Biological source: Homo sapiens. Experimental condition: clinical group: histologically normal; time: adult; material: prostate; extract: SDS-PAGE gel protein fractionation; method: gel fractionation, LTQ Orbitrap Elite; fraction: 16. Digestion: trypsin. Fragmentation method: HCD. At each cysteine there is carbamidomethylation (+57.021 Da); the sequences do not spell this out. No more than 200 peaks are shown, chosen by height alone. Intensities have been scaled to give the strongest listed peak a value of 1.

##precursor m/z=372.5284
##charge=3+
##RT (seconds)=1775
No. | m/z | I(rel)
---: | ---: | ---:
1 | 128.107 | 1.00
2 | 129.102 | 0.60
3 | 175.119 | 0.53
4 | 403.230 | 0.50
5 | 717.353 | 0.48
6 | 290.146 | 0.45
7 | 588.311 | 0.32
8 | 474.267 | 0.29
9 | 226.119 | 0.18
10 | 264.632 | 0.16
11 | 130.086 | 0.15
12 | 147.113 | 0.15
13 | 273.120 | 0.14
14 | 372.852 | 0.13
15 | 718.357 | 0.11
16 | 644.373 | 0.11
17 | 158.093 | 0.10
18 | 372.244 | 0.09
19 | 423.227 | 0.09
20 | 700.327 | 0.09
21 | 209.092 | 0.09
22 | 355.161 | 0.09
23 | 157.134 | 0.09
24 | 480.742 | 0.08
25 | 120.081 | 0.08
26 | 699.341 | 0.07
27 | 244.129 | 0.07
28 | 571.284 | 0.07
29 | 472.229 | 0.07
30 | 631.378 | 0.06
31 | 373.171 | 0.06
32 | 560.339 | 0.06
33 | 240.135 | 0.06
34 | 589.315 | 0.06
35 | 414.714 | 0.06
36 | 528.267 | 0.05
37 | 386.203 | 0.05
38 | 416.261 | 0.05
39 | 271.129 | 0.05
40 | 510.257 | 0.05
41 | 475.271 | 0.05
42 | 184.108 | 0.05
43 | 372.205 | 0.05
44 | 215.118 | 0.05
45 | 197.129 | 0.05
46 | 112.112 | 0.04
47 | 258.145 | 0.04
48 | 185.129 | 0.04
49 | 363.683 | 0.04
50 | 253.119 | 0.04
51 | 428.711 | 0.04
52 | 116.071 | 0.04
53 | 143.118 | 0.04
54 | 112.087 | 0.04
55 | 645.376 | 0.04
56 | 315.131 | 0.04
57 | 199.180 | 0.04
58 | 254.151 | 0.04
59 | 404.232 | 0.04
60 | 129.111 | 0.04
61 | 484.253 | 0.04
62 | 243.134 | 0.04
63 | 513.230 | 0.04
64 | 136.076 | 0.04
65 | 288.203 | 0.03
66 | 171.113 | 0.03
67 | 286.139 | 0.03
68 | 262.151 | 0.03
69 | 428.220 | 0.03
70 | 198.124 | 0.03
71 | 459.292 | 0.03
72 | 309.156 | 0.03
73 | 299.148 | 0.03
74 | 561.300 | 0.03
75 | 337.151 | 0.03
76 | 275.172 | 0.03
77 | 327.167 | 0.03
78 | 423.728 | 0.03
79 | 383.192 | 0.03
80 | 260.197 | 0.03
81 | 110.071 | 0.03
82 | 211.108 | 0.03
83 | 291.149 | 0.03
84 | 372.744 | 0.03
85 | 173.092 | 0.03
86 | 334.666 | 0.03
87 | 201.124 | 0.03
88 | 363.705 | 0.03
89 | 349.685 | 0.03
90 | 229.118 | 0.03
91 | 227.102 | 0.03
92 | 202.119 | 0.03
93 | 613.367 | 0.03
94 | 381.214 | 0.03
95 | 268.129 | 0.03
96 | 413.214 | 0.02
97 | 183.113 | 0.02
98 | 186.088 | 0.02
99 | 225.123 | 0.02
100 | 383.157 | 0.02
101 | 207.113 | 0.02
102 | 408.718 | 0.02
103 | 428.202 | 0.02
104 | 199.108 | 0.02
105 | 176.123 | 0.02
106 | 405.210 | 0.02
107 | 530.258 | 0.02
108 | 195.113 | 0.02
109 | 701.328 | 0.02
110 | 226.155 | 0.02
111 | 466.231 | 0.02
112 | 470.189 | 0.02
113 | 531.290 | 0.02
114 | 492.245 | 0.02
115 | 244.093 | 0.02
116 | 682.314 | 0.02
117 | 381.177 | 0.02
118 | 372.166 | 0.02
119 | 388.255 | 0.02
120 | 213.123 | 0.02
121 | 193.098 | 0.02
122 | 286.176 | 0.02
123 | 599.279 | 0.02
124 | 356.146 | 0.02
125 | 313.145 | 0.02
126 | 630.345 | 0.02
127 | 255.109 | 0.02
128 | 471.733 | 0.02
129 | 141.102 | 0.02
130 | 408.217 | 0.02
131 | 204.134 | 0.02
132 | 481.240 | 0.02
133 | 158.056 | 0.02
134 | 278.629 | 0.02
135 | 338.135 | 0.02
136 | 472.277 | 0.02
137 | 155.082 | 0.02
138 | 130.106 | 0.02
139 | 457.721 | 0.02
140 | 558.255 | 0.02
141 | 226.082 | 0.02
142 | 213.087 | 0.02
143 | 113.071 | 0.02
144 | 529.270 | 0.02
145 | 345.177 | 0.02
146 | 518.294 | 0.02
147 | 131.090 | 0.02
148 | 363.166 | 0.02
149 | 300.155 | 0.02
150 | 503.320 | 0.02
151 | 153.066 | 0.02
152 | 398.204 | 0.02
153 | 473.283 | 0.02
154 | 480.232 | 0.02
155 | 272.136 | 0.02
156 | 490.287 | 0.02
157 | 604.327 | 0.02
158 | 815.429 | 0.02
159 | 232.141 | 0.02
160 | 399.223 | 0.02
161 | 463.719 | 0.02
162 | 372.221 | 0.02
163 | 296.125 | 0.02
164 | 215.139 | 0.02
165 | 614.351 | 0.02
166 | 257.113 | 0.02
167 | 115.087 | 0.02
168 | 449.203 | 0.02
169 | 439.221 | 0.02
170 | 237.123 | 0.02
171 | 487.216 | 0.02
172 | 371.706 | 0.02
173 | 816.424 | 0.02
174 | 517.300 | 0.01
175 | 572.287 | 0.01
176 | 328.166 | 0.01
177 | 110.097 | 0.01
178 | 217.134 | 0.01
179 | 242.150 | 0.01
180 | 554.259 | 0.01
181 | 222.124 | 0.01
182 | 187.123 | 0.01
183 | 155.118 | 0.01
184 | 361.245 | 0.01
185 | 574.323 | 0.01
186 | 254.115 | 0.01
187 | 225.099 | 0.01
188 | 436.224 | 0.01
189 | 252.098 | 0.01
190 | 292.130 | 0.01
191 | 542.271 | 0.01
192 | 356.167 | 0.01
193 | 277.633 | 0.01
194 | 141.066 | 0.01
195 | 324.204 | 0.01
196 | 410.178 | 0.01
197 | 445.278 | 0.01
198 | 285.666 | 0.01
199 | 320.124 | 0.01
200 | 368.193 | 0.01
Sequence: [Acetyl]-LDKENAIDR (confidence 0.50); [Acetyl]-LDKENALDR (confidence 0.50)
The I/L forms fit the peaks equally well.
Neutral mass: 1114.563 Da
Assigned peaks for the first candidate:
128.107 a1
175.119 y1
403.230 y3
717.353 y6
290.146 y2
588.311 y5
474.267 y4
273.120 y2-NH3
718.357 y6 M+1
158.093 y1-NH3
423.227 y7++
700.327 y6-NH3
355.161 int. DKE-H2O
157.134 int. AI-CO
480.742 y8++
699.341 y6-H2O
244.129 int. DK
571.284 y5-NH3
472.229 y8-NH3++
373.171 int. DKE
240.135 int. KE-H2O
589.315 y5 M+1
414.714 y7-NH3++
528.267 b4
386.203 y3-NH3
271.129 b2
510.257 b4-H2O
475.271 y4 M+1
258.145 int. KE
185.129 int. AI
253.119 b2-H2O
112.087 R-NH3 immonium
315.131 int. ENA
404.232 y3 M+1
129.111 a1 M+1
243.134 a2
423.728 y7++ M+1
291.149 y2 M+1
201.124 int. ID-CO
229.118 int. ID
202.119 y3++
381.214 b3-H2O
186.088 int. NA
176.123 y1 M+1
405.210 b7-NH3++
701.328 y6-NH3 M+1
244.093 int. EN
313.145 b5-NH3++
471.733 y8-H2O++
481.240 y8++ M+1
226.082 int. EN-H2O
529.270 b4 M+1
300.155 int. AID
272.136 y2-H2O
399.223 b3
487.216 int. DKEN
572.287 y5-NH3 M+1
356.167 int. DKE-H2O M+1